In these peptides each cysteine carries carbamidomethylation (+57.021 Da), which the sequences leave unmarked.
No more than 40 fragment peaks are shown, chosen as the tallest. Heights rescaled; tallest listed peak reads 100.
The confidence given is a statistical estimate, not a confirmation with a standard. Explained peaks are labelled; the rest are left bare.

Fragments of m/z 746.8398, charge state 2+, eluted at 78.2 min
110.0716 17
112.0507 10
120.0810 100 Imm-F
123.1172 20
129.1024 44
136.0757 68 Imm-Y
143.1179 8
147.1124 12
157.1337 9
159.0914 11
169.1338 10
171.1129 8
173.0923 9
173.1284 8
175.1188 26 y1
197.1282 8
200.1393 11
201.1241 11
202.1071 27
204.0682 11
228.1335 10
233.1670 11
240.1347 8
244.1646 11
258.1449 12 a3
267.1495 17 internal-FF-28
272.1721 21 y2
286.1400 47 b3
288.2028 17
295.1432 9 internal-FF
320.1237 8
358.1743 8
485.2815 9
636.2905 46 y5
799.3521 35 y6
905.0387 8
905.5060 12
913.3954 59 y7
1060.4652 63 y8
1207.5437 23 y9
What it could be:
1. GDIFFNYGCFPR: 0.99
Chemical formula: C70H93N17O18S
Calculated mass: 1491.6605 Da
Precursor error: +3.0 ppm
Matched intensity: 61%
Source protein: inorganic diphosphatase (Esi_0100_0072, D8LCB9)
Species: Ectocarpus siliculosus
Neutral mass: 1491.665 Da

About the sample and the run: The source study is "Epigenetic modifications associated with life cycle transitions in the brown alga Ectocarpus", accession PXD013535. The sample is from Ectocarpus siliculosus. The protease used was trypsin. How were the spectra acquired? On Q Exactive HF-X, using HCD.